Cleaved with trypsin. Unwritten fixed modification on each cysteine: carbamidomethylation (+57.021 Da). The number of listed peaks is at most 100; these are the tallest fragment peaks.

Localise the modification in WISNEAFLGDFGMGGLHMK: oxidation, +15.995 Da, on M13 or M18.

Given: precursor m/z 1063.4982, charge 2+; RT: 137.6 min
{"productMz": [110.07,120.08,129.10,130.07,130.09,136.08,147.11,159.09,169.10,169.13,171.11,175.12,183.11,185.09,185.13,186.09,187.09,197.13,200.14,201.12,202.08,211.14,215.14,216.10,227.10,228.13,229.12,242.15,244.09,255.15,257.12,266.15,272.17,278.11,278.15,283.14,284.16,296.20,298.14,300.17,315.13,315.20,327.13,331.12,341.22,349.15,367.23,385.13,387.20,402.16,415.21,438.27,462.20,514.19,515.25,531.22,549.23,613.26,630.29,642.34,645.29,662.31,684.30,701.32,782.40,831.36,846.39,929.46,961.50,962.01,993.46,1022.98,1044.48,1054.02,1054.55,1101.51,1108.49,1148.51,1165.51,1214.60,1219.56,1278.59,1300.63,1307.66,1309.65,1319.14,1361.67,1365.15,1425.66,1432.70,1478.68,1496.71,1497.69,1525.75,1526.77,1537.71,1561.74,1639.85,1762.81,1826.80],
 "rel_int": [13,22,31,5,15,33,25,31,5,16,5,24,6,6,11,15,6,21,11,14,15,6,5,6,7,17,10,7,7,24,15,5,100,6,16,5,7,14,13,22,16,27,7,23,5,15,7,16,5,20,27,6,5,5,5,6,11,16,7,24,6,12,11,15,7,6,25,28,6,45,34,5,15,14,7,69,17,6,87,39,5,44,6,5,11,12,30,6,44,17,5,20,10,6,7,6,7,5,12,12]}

Answer: M13 (WISNEAFLGDFGM(+15.99)GGLHMK). The ion evidence from y2 at 278.15, y3 at 415.21 and y6 at 642.34 matches a modified M13 and not a modification on M18.

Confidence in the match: 99%
Marked peaks: 110.07 = H immonium; 120.08 = F immonium; 129.10 = y1-H2O; 130.09 = y1-NH3; 147.11 = y1; 159.09 = W immonium; 171.11 = internal LG; 183.11 = internal IS-H2O; 201.12 = internal IS; 202.08 = internal SN; 216.10 = internal NE-CO; 228.13 = internal GGL; 244.09 = internal NE; 272.17 = a2; 278.15 = y2; 300.17 = b2; 315.13 = internal NEA; 331.12 = internal SNE; 387.20 = b3; 402.16 = internal SNEA; 415.21 = y3; 462.20 = internal NEAF; 613.26 = b5-NH3; 630.29 = b5; 642.34 = y6; 684.30 = b6-NH3; 701.32 = b6; 782.40 = y8-CH4SO; 831.36 = b7-NH3; 846.39 = y8; 929.46 = y9-CH4SO; 993.46 = y9; 1044.48 = y10-CH4SO; 1101.51 = y11-CH4SO; 1108.49 = y10; 1165.51 = y11; 1214.60 = y12-CH4SO; 1278.59 = y12; 1361.67 = y13-CH4SO; 1425.66 = y13; 1432.70 = y14-CH4SO; 1478.68 = y14-H2O; 1496.71 = y14; 1561.74 = y15-CH4SO; 1762.81 = y17-CH4SO; 1826.80 = y17